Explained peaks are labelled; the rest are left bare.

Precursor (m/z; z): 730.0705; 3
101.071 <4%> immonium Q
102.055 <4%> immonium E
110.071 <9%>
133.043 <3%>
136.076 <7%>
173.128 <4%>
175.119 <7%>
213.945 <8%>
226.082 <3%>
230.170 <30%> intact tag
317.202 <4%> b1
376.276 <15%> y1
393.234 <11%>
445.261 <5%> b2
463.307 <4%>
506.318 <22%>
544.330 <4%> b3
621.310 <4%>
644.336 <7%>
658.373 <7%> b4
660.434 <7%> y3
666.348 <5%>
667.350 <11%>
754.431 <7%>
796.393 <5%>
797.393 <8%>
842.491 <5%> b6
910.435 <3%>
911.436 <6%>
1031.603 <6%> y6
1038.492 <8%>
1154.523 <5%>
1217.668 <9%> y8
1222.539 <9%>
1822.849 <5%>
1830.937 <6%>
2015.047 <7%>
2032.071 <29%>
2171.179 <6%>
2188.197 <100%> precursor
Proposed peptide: (tmt)-SQVNALEGELEEQRK(tmt) [90%]
Precursor error: -0.2 ppm; Cleavages seen: 9 of 14; From protein: Huntingtin-interacting protein 1-related protein (HIP1R, O75146); Location: 386-400; Organism: Homo sapiens; Neutral mass: 2187.190 Da

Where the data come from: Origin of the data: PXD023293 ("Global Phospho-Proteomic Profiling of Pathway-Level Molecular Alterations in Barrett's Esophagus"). The sample derives from Homo sapiens. Experimental condition: material: esophageal biopsy; multiplexed: Barrett's esophagus, paired adjacent normal and non-Barrett's control biopsies. Protease for the digest: trypsin. The instrument in this experiment was Q Exactive HF-X. Note that fragments of known charge are reported as if singly charged.